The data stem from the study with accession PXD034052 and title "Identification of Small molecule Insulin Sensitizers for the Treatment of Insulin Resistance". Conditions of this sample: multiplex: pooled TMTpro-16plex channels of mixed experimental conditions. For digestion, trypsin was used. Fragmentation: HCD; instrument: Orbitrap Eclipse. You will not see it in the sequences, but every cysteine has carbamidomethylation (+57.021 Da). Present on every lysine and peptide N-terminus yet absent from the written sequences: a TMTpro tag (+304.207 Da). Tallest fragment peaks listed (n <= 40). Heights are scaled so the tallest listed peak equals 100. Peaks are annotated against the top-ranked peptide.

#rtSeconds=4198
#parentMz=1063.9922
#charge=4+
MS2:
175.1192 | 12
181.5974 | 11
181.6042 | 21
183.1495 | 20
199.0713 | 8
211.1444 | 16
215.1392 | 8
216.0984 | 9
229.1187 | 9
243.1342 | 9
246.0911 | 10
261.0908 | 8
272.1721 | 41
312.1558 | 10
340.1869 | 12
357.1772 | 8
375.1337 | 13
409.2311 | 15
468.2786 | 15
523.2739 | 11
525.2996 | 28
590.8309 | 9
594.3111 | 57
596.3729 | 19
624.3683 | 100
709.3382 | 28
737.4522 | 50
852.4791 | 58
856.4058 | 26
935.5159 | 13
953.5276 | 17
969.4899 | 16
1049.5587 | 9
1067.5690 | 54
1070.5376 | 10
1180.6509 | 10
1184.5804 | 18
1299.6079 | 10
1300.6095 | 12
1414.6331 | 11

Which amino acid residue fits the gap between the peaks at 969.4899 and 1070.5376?
The interval measures 101.0477 and matches threonine (T), residue mass 101.0477.

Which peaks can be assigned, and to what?
ion	m/z
y(1)+ +R	175.1192
y(2)+ +P	272.1721
y(3)+ +H	409.2311
y(4)+ +N	523.2739
y(5)+ +A	594.3111
y(6)+ +D	709.3382
y(7)+ +F	856.4058
y(8)+ +L	969.4899
y(9)+ +T	1070.5376
y(10)+ +N	1184.5804
y(11)+ +D	1299.6079
y(12)+ +D	1414.6331
b(1)+ +Y	468.2786
b(2)+ +G	525.2996
b(3)+ +V	624.3683
b(4)+ +L	737.4522
b(5)+ +D	852.4791
b(6)+ +T	953.5276
b(7)+ +N	1067.5690
b(8)+ +I	1180.6509
b(6)-H2O+	935.5159
b(7)-H2O+	1049.5587
a(3)+	596.3729
PL-CO internal	183.1495
PL internal	211.1444
LT internal	215.1392
TN internal	216.0984
LD internal	229.1187
IE internal	243.1342
NM internal	246.0911
ME internal	261.0908
PLE internal	340.1869
NIE internal	357.1772
ENM internal	375.1337
y(11)+ isotope	1300.6095

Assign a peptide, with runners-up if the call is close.
YGVLDTNIENMELTPLEQDDEDDDNTLFDANHPR (confidence 0.99)

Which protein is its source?
Membrane protein FAM174A (Fam174a, Q9D3L0), residues 156 to 189.